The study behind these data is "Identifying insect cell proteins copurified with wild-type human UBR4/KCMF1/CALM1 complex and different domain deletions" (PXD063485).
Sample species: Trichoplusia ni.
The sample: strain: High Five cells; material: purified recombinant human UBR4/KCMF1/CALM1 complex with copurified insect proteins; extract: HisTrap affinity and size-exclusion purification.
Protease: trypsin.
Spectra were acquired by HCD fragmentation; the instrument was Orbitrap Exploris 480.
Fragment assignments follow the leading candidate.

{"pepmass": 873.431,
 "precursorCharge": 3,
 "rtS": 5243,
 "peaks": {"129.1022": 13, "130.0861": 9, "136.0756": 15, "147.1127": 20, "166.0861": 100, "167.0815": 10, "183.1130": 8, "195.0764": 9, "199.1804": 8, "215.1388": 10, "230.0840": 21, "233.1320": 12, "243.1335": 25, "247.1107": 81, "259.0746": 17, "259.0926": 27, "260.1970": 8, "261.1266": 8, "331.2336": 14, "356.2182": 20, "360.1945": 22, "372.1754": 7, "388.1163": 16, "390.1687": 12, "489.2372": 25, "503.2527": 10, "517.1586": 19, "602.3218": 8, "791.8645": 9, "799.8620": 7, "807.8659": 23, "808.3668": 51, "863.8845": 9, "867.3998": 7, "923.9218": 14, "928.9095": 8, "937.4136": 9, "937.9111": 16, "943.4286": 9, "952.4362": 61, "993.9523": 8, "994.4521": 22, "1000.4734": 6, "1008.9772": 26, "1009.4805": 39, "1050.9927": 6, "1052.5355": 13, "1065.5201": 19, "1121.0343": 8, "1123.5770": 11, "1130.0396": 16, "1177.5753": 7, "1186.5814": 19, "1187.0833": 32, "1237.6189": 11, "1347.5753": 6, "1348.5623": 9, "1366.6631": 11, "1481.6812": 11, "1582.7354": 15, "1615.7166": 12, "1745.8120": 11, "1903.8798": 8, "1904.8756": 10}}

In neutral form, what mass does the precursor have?
2617.271 Da; that is (m/z − 1.00728) times 3.

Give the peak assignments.
ion	m/z
y1	147.1127
y2	260.1970
y3	331.2336
y9	1052.5355
y10	1123.5770
y11	1237.6189
y12	1366.6631
y13	1481.6812
y14	1582.7354
y14(2+)	791.8645
y15	1745.8120
y16(2+)	923.9218
y17	1903.8798
y17(2+)	952.4362
y18(2+)	1008.9772
y19(2+)	1065.5201
y20(2+)	1130.0396
y21(2+)	1186.5814
b2	247.1107
b3	360.1945
b4	489.2372
b5	602.3218
y1-18	129.1022
y1-17	130.0861
y17-18(2+)	943.4286
y18-17(2+)	1000.4734
y20-18(2+)	1121.0343
y21-18(2+)	1177.5753
b2-64	183.1130
int. IE-28	215.1388
int. M(+15.99)I-28	233.1320
int. IE	243.1335
int. M(+15.99)I	261.1266
int. IEL	356.2182
int. M(+15.99)IE	390.1687
int. M(+15.99)IEL	503.2527
Imm-Y	136.0756
y18(2+) 13C	1009.4805
y21(2+) 13C	1187.0833
y17 13C	1904.8756

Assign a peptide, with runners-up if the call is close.
  VM(+15.99)IELLGTYTDENASYAREDAIK (90%)

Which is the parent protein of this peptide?
Eukaryotic translation initiation factor 3 subunit M (LOC113508254, A0A7E5X1G5), residues 185 to 207.

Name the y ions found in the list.
y1, y2, y3, y9, y10, y11, y12, y13, y14, y15, y16, y17, y18, y19, y20 and y21.

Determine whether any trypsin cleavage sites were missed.
1: after R18.

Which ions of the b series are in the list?
b2, b3, b4 and b5.